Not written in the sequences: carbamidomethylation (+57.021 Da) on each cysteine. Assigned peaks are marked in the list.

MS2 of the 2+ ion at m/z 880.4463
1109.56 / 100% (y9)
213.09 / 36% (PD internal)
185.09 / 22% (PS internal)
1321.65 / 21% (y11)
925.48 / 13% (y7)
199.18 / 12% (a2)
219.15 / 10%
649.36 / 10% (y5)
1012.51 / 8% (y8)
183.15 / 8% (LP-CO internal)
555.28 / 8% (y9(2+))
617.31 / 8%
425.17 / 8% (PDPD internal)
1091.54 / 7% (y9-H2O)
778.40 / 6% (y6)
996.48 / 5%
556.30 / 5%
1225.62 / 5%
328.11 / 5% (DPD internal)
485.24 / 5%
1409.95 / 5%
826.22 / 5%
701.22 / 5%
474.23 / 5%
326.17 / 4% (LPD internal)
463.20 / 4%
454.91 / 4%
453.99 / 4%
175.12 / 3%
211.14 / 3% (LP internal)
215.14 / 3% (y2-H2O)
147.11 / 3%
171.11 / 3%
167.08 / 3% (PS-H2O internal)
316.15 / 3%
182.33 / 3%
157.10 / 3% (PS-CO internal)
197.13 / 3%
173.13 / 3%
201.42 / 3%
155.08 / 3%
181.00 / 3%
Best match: LLPDPDPSFERPYTL
Reliability: 90%
Modifications: none | Chemical formula: C82H122N18O25 | Calculated monoisotopic mass: 1758.8829 Da | Mass error: -2.7 ppm | Share of listed intensity explained: 74% | Taxon: Madurella mycetomatis | Observed mass: 1758.878 Da | Termini: one end was not made by the enzyme | Residues the ladder does not order: L1-D4, P5-D6, R11-L15

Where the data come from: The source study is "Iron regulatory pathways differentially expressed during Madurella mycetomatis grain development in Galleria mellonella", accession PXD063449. Source organism: Madurella mycetomatis. Conditions of this sample: strain: MM55; material: mycelia; treatment: iron limitation; time: 7 days; medium: iron-deplete yeast nitrogen base with glucose and glutamine, pH 6.5; extract: SDS lysate, FASP tryptic digest. Proteins were subjected to digestion with trypsin. Recorded with HCD fragmentation (instrument: Q Exactive).